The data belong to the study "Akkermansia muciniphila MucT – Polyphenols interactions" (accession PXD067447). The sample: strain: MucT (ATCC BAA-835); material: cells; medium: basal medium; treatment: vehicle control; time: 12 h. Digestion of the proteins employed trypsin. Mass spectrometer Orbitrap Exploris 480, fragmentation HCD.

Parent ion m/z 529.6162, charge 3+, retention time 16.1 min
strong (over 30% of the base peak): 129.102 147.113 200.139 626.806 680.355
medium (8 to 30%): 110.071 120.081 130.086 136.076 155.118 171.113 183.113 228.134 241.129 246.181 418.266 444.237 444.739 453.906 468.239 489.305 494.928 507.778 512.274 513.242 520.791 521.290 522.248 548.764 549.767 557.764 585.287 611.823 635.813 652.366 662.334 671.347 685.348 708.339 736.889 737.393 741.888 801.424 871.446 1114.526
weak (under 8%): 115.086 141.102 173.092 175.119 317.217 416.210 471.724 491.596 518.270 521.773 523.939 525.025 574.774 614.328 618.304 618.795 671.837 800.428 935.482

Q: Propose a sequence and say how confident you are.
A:
1) NIHRLGEDYATAVK: 99%

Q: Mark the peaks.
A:
m/z 110.07: imm H
m/z 129.10: y_1-H2O
m/z 130.09: y_1-NH3
m/z 136.08: imm Y
m/z 147.11: y_1
m/z 171.11: int. LG
m/z 173.09: int. AT
m/z 200.14: a_2
m/z 228.13: b_2
m/z 246.18: y_2
m/z 317.22: y_3
m/z 418.27: y_4
m/z 453.91: y_12+++
m/z 468.24: b_8++
m/z 489.31: y_5
m/z 521.29: b_4
m/z 523.94: prec-NH3+++
m/z 549.77: b_9++
m/z 585.29: b_10++
m/z 611.82: y_11++
m/z 626.81: b_11-H2O++
m/z 635.81: b_11++
m/z 652.37: y_6
m/z 662.33: b_12-H2O++
m/z 671.35: y_12-H2O++
m/z 671.84: y_12-NH3++
m/z 680.36: y_12++
m/z 736.89: y_13++
m/z 737.39: y_13++ iso1